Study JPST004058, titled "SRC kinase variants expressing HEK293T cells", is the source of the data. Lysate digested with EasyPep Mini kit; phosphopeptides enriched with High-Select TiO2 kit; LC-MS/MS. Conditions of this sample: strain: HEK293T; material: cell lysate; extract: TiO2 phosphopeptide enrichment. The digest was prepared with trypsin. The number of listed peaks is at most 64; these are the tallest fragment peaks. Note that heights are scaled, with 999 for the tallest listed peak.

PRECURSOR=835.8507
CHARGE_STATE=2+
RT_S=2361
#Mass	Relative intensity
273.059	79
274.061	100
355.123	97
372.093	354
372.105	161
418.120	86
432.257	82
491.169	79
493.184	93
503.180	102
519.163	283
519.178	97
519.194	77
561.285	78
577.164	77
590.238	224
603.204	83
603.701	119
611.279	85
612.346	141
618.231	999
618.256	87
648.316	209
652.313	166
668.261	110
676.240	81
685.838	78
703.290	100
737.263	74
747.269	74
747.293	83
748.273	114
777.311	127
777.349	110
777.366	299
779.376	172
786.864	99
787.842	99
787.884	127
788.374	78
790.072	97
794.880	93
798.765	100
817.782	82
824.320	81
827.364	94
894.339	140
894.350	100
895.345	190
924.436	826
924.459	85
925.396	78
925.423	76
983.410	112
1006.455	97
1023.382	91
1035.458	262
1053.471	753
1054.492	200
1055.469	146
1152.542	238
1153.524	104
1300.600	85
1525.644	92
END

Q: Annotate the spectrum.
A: [(561.285, "y5"), (648.316, "y6"), (777.366, "y7"), (924.436, "y8"), (1053.471, "y9"), (1152.542, "y10"), (685.838, "y12 2+"), (372.093, "b3"), (519.163, "b4"), (618.231, "b5"), (747.269, "b6"), (894.339, "b7"), (1023.382, "b8"), (1035.458, "y9-H2O"), (273.059, "a2"), (491.169, "a4"), (590.238, "a5"), (786.864, "p-H3PO4 2+")]

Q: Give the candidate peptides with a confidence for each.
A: GY[Phospho]AFVEFESEDVAK [99%]